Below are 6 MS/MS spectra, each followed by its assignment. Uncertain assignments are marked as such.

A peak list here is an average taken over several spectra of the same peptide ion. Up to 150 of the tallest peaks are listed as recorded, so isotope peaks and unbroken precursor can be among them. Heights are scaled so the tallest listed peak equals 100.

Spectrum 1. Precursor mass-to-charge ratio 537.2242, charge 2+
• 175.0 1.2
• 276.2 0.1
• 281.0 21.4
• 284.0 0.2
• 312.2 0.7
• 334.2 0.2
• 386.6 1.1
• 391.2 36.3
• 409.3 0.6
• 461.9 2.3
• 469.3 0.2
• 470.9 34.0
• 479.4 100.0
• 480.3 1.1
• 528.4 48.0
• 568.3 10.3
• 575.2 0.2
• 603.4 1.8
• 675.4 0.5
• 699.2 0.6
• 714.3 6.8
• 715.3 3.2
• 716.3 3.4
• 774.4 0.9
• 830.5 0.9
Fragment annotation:
- y5, 716.3
- y3-H3PO4, 391.2
- y6-H3PO4, 675.4
- b7-NH3, 568.3
- b8-H2O, 714.3
- parent-H2O++, 528.4
Ranking:
* EGGGGNIFS[Phospho]R: 90%
Intensity explained: 38%

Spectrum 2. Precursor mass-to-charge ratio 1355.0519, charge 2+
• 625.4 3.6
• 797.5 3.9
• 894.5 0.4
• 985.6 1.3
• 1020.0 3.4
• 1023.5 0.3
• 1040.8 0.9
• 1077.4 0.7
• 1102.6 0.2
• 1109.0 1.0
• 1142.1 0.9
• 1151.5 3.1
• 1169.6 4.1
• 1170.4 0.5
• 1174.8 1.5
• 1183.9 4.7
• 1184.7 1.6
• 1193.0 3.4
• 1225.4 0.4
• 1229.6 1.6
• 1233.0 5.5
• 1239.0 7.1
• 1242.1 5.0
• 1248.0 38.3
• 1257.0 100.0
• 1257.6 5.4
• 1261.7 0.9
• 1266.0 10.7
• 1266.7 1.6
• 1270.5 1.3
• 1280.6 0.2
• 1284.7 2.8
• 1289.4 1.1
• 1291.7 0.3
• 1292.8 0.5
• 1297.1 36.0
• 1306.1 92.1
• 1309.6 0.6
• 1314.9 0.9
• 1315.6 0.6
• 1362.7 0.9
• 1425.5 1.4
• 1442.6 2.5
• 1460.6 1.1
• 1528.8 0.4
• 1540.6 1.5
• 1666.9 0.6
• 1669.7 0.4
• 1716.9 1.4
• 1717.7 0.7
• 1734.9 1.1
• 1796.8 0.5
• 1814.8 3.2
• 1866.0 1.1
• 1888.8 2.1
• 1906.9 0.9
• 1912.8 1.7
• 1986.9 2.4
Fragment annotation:
- y5, 625.4
- y7, 797.5
- y10, 1169.6
- y11, 1284.7
- y10-H2O, 1151.5
- y21-H3PO4++, 1257.0
- b12-H3PO4, 1442.6
- b15-H3PO4, 1814.8
- b17-H3PO4, 1986.9
- b20-H3PO4++, 1183.9
- parent-H3PO4++, 1306.1
Ranking:
* VLFDS[Phospho]SS[Phospho]EREDDEKDGDHEIVK: 30%
* VLFDSS[Phospho]S[Phospho]EREDDEKDGDHEIVK: 30%
* VLFDS[Phospho]S[Phospho]SEREDDEKDGDHEIVK: 25%
Too few site-determining ions to place the modification firmly.

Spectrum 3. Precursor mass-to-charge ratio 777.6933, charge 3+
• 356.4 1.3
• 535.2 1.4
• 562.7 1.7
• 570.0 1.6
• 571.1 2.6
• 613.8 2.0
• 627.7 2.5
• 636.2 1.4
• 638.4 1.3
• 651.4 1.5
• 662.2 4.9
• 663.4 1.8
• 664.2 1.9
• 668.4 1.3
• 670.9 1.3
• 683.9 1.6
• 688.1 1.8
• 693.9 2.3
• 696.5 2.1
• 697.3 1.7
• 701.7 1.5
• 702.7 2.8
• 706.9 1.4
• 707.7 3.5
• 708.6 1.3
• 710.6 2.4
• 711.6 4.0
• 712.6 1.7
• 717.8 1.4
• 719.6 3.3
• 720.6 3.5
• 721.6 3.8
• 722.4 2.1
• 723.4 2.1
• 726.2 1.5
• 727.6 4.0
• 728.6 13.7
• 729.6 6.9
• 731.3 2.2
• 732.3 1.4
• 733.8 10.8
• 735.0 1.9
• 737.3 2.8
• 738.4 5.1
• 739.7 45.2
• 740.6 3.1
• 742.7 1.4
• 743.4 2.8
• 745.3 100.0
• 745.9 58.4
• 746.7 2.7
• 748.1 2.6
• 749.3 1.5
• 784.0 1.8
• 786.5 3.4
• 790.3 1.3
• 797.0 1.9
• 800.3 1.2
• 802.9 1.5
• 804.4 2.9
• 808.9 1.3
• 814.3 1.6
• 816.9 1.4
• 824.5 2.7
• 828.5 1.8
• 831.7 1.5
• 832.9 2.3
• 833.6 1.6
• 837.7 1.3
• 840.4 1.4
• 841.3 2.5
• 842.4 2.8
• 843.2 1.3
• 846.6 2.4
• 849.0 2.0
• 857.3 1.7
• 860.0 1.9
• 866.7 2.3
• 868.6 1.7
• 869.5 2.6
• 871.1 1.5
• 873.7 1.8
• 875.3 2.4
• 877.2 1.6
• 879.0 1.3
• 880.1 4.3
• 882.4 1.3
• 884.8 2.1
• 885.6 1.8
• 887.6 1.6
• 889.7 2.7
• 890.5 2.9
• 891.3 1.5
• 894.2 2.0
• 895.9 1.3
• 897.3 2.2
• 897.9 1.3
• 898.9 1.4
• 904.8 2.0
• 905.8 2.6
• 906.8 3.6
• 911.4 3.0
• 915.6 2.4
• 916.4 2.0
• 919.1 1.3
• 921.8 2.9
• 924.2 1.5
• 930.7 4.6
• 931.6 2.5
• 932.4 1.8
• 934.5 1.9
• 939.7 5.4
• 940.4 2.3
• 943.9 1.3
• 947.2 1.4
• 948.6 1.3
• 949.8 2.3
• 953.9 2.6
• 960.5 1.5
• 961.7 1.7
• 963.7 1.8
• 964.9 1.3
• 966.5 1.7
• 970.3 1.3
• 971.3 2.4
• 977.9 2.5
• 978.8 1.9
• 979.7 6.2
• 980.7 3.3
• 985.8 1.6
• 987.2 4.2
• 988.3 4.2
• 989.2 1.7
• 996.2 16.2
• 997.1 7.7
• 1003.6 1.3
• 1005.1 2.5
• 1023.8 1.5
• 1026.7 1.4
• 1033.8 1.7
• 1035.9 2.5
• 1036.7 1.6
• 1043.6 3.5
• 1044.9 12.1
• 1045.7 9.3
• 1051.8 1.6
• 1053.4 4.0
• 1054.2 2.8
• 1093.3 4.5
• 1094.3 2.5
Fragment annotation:
- y7, 911.4
- y16++, 1044.9
- y17+++, 739.7
- b7, 890.5
- y16-H3PO4++, 996.2
- y17-H2O+++, 733.8
- parent-H3PO4+++, 745.3
Ranking:
* NKLEQNYLHIS[Phospho]NEDKYDK: 98%
Intensity explained: 32%

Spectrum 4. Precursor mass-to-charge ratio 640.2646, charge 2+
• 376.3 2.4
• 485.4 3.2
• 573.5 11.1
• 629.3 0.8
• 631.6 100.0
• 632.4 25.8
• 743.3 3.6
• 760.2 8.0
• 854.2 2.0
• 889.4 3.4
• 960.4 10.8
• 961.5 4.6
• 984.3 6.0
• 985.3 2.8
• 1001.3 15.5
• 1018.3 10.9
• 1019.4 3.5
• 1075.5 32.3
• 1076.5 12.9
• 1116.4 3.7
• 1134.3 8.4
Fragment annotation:
- y8, 960.4
- y9, 1075.5
- b9, 1018.3
- y4-H2O, 485.4
- b7-NH3, 760.2
- b9-NH3, 1001.3
- b10-NH3, 1116.4
- parent-H2O++, 631.6
- y8 iso1, 961.5
- b9 iso1, 1019.4
- y9 iso1, 1076.5
Ranking:
* GM[Oxidation]DNNNDQLDK: 90%
Intensity explained: 76%

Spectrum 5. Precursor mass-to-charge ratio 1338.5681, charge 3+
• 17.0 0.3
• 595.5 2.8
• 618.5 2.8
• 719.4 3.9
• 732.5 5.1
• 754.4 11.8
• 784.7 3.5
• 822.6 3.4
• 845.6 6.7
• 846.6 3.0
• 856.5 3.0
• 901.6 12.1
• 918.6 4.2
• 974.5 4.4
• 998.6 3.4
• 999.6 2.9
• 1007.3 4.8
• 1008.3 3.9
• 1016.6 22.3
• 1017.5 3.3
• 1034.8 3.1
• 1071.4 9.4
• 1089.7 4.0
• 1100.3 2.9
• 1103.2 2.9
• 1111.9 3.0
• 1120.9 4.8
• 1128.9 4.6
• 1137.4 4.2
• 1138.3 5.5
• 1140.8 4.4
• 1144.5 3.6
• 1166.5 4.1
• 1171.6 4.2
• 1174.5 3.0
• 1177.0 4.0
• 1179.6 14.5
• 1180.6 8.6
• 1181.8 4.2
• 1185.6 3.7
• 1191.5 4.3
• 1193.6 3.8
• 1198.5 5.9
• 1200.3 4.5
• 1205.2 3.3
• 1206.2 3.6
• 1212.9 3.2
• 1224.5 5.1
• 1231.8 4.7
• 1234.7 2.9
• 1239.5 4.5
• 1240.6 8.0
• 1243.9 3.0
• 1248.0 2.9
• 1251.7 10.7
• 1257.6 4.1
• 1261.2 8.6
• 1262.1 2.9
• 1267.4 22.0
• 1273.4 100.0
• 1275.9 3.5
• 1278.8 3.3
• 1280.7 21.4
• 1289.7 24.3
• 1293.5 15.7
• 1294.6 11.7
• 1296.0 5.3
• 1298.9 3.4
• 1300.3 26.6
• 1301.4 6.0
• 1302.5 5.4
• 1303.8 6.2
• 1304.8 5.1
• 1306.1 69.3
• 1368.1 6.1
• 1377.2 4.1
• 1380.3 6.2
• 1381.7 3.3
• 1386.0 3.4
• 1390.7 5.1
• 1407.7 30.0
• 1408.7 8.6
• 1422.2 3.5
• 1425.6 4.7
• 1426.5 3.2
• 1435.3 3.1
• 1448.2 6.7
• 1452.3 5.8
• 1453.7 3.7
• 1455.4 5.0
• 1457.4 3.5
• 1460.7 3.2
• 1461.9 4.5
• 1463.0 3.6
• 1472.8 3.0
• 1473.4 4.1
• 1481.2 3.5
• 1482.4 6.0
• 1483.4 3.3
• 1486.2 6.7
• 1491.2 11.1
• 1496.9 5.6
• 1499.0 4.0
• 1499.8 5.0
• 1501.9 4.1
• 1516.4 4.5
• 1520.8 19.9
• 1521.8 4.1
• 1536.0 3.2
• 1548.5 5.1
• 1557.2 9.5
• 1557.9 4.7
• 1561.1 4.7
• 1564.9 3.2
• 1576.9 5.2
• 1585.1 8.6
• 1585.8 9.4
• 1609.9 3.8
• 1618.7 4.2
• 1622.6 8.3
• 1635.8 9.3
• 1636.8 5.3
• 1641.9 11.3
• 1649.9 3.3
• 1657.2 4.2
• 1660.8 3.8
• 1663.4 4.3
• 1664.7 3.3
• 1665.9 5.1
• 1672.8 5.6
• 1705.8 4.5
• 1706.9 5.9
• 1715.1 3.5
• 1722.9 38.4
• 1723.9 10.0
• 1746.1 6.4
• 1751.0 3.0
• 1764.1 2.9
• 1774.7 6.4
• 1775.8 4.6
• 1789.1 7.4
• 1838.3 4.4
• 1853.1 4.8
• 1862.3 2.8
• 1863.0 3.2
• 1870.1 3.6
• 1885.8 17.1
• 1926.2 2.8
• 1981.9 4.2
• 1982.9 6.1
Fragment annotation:
- y7, 754.4
- y8, 901.6
- y9, 1016.6
- y10, 1179.6
- y11, 1293.5
- y12, 1407.7
- y14, 1635.8
- y15, 1722.9
- y16, 1885.8
- y26++, 1585.1
- y27++, 1641.9
- b6, 732.5
- b7, 845.6
- b8, 974.5
- b10, 1251.7
- b13, 1609.9
- b16, 1981.9
- b24++, 1499.8
- b25++, 1557.2
- y9-H2O, 998.6
- y12-NH3, 1390.7
- b10-NH3, 1234.7
- y13 or y25++, 1520.8
- b7 iso1, 846.6
- y9 iso1, 1017.5
- y10 iso1, 1180.6
- y11 iso1, 1294.6
- y12 iso1, 1408.7
- y14 iso1, 1636.8
- b16 iso1, 1982.9
Ranking:
* NKENFVIENYDENNEEFYSDINNYDFSNDFGSK: 99%
Intensity explained: 29%

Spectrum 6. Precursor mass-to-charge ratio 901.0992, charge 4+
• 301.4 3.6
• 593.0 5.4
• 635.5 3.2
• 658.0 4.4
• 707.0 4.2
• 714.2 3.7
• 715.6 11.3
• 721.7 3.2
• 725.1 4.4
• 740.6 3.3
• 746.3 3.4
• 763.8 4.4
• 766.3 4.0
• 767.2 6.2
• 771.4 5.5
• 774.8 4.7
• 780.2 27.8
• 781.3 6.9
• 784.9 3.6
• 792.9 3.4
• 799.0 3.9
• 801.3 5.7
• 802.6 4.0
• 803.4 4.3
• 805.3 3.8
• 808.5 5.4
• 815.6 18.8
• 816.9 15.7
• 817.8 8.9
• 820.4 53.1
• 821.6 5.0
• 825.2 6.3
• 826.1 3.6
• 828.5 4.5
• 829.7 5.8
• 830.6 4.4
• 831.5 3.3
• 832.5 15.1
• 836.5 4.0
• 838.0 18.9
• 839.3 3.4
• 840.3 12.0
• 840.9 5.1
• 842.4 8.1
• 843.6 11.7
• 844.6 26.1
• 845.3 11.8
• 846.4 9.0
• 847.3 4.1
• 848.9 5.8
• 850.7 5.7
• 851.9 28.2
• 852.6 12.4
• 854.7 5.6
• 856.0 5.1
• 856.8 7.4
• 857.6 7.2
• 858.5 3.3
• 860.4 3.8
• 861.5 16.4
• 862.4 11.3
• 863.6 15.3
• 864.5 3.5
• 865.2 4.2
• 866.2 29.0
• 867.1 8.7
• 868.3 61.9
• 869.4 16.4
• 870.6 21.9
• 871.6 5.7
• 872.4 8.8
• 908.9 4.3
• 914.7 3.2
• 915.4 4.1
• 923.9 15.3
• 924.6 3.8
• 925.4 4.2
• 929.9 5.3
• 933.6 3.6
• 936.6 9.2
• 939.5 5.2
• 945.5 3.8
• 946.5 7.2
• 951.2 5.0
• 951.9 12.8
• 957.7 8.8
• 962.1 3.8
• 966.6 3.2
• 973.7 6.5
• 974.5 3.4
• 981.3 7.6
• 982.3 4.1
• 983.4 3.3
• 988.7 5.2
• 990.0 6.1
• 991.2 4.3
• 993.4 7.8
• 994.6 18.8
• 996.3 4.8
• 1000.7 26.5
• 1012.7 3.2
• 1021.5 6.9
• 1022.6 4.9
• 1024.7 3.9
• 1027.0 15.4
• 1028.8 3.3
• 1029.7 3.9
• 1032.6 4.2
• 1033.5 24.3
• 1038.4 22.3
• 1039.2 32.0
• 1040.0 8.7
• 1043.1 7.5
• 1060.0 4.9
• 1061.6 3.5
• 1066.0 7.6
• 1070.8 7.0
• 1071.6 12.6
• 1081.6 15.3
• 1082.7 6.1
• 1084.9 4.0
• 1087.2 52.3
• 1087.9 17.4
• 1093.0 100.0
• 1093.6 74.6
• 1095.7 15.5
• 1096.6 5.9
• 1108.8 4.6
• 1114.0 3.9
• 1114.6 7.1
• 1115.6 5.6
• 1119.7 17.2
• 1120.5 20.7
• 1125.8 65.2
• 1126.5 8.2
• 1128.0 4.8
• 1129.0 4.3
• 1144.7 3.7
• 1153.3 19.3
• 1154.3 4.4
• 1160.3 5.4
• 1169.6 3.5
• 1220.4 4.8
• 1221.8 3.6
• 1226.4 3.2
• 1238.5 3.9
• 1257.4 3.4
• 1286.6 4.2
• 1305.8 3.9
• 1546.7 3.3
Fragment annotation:
- y15++, 866.2
- y16++, 923.9
- y19++, 1095.7
- y20++, 1153.3
- y22+++, 870.6
- y28+++, 1125.8
- b8, 993.4
- b15++, 936.6
- y28-H3PO4+++, 1093.0
- b7-NH3, 861.5
- b12-H3PO4++, 715.6
- b27-H3PO4+++, 1039.2
- b7-NH3 iso1, 862.4
Ranking:
* NIYDEKDDS[Phospho]HDDNDDGDNMENHMNGIENKK: 75%
* NIY[Phospho]DEKDDSHDDNDDGDNMENHMNGIENKK: 25%
Too few site-determining ions to place the modification firmly.

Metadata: The sample is from Plasmodium falciparum. The fragmentation method was CID. Low-resolution MS/MS; allow 0.5 m/z on fragment masses.